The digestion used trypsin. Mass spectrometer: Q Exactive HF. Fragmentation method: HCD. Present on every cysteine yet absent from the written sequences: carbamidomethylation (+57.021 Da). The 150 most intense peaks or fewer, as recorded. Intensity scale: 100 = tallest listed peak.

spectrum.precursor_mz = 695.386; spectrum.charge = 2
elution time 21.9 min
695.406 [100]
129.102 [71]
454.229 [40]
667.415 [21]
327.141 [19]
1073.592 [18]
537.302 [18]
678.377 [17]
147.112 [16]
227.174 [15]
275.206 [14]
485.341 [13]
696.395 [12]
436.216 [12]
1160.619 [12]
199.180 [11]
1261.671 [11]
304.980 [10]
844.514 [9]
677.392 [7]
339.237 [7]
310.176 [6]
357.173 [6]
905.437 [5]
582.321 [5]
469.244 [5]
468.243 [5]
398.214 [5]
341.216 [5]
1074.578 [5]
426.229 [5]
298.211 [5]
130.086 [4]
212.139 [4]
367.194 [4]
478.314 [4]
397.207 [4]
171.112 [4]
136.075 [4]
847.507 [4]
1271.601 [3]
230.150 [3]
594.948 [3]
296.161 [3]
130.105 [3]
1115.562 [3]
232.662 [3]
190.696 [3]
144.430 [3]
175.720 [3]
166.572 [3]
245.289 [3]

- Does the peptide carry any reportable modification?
  No modifications to list.

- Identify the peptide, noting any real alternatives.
  KTSPEFSQPLKK - 0.99

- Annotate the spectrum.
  {"147.112": "y1", "275.206": "y2", "485.341": "y4", "847.507": "y7", "1073.592": "y9", "537.302": "y9++", "1160.619": "y10", "1261.671": "y11", "230.150": "b2", "905.437": "b8", "1115.562": "b10", "129.102": "y1-H2O", "130.086": "y1-NH3", "212.139": "b2-H2O", "397.207": "b4-NH3", "339.237": "PLK internal", "130.105": "y1-H2O M+1"}